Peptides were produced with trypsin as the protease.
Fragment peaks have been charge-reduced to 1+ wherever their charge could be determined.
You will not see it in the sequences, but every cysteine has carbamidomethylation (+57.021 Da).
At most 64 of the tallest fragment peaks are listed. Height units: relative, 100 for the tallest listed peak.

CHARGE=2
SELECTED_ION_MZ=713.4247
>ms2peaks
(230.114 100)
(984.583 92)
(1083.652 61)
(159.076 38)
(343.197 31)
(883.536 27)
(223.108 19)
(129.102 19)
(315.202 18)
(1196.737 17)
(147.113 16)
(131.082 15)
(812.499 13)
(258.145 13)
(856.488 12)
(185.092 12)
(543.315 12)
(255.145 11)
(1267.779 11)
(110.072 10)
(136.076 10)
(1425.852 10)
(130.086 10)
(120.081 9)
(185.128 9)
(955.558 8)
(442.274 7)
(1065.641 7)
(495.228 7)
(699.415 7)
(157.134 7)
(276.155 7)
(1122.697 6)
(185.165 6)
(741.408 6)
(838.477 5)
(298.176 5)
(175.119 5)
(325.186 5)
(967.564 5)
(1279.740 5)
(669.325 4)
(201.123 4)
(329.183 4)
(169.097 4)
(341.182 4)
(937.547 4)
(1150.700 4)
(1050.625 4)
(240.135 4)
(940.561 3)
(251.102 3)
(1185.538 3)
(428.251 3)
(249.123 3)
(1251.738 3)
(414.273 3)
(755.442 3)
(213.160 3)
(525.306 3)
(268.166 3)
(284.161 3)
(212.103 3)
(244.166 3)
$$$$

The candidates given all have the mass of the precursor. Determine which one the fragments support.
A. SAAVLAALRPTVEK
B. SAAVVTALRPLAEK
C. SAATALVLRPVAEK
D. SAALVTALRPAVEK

D = SAALVTALRPAVEK. A count of matched b and y ions gives 11 for A, 10 for B, 13 for C and 15 for D.

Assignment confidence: near certain
Labelled peaks: 230.114 b3 | 984.583 y9 | 1083.652 y10 | 159.076 b2 | 343.197 b4 | 883.536 b9 | 129.102 y1-18 | 315.202 a4 | 1196.737 y11 | 147.113 y1 | 131.082 a2 | 812.499 y7 | 258.145 y2-18 | 543.315 b6 | 1267.779 y12 | 130.086 y1-17 | 185.128 internal-AL | 1065.641 y10-18 | 699.415 y6 | 157.134 internal-AL-28 | 276.155 y2 | 1122.697 a12 | 185.165 internal-LV-28 | 325.186 b4-18 | 967.564 y9-17 | 1279.740 b13 | 201.123 internal-VT | 169.097 internal-PA | 1150.700 b12 | 428.251 y4-18 | 1251.738 a13 | 213.160 internal-LV | 525.306 b6-18 | 268.166 internal-PAV | 212.103 b3-18